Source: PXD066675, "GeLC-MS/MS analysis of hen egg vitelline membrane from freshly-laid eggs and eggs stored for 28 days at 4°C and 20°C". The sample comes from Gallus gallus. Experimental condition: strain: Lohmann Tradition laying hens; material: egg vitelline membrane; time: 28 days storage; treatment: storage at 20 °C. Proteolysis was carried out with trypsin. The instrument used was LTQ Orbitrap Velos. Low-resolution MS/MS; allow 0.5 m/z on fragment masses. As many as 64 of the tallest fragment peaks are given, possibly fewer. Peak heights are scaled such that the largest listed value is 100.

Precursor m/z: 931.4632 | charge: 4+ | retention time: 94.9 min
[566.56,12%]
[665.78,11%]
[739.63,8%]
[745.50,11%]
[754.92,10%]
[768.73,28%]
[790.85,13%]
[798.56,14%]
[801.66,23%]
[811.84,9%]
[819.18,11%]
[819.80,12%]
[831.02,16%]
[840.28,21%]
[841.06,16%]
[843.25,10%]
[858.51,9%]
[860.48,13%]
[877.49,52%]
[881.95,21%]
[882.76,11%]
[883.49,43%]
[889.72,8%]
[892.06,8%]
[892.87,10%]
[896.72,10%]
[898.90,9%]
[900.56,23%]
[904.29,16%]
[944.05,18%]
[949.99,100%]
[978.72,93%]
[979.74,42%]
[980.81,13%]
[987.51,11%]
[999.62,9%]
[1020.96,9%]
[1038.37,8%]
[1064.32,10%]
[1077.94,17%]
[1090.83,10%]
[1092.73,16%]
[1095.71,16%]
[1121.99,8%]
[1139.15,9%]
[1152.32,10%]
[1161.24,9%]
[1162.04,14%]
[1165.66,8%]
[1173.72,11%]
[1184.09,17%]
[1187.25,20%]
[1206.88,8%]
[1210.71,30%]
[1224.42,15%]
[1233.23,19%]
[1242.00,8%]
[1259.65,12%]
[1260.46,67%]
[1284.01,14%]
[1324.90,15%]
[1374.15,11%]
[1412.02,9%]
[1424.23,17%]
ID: (cam)-HSSLNAAHNTVTFAAGLHEC(cam)GSVVQVTPDTLIYR
Probability: 10%
Competing matches: HSSLNAAH(cam)NTVTFAAGLHEC(cam)GSVVQVTPDTLIYR (10%); H(cam)SSLNAAHNTVTFAAGLHEC(cam)GSVVQVTPDTLIYR (10%)
Assignments (top candidate): 819.18 = b16^2+ | 858.51 = b8-NH3 | 877.49 = y7 | 978.72 = y8 | 979.74 = y8 iso1 | 987.51 = y17^2+ | 1077.94 = y9 | 1090.83 = b10